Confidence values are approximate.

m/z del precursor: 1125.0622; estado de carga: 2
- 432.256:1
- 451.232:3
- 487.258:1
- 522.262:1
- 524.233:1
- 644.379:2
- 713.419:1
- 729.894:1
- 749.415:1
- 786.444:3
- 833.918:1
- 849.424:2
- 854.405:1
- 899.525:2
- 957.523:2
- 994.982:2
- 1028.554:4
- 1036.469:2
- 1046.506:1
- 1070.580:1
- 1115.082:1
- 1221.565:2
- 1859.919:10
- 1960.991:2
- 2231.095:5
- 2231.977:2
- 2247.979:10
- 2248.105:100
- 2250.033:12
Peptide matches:
1. FLEPSVLLEGGAEADAQAFER | 90%
PTMs: none; Calculated monoisotopic mass: 2248.1012 Da; Backbone bonds with an ion: 9 of 20; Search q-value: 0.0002; Measured neutral mass: 2248.110 Da
Ion assignments: 451.232 is y3, 522.262 is y4, 1036.469 is y9, 1221.565 is y12, 1859.919 is y18, 994.982 is y19^2, 487.258 is b4, 786.444 is b7, 899.525 is b8, 1028.554 is b9

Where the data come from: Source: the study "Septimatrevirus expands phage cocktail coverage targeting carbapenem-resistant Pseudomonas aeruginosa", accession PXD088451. Digested with trypsin. Data were collected on timsTOF HT.